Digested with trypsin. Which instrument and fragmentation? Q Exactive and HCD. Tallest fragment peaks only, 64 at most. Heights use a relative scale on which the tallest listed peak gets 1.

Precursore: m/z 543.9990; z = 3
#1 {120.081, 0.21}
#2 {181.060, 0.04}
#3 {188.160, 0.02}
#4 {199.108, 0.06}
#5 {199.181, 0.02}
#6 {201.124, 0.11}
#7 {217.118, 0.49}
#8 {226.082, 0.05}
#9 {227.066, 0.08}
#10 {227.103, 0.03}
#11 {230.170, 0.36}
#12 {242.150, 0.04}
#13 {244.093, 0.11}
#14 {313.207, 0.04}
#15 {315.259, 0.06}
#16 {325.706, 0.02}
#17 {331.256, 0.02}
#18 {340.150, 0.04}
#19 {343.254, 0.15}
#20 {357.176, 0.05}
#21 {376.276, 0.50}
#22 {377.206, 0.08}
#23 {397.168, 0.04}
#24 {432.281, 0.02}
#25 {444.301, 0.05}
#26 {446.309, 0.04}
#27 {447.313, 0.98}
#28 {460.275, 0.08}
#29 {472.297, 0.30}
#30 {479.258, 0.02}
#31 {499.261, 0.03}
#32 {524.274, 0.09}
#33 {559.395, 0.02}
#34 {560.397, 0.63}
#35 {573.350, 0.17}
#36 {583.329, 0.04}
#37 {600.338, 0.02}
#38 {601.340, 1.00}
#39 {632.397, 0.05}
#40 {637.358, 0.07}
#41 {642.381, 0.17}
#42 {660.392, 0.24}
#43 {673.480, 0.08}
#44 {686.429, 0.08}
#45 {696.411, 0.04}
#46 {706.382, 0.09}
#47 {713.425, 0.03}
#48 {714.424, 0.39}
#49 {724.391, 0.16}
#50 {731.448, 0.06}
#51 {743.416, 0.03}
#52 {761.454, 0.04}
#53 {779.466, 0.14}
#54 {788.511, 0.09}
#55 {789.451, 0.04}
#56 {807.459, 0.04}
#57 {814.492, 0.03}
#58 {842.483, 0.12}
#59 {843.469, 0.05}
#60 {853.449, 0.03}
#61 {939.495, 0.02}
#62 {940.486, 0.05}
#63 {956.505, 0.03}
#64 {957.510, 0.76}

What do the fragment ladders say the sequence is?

Precursor record: m/z 543.9990 | charge 3+ | neutral mass 1628.975 Da.

y ions read from the C-terminal end; the starting point is water plus a proton (19.018):
y1 376.276: +357.258 = K(+229.16)
y2 447.313: +71.037 = A
y3 560.397: +113.084 = L/I
y4 673.480: +113.083 = L/I
y5 788.511: +115.031 = D
How far from the last y ion to MH+? 841.47 = a stretch of undetermined residues

In the b series, reading runs from the N-terminus and begins at a proton (1.007):
b1 343.254: +342.247 = L/I with the terminal +229.16
b2 472.297: +129.043 = E
b3 601.340: +129.043 = E
b4 714.424: +113.084 = L/I
b5 842.483: +128.059 = Q
b6 957.510: +115.027 = D

The peptide (tmt)-LEELQDILAK(tmt) is the match, with a theoretical mass of 1628.975 Da. The steps do not tell L from I, so the letters chosen there are not shown by the ladders.

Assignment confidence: 99%
Ions assigned: 230.170: whole tag, 242.150: int LQ, 244.093: int QD, 315.259: a1, 343.254: b1, 357.176: int LQD, 376.276: y1, 444.301: a2, 447.313: y2, 472.297: b2, 560.397: y3, 573.350: a3, 583.329: b3-H2O, 601.340: b3, 673.480: y4, 686.429: a4, 696.411: b4-H2O, 714.424: b4, 788.511: y5, 814.492: a5, 842.483: b5, 939.495: b6-H2O, 940.486: b6-NH3, 957.510: b6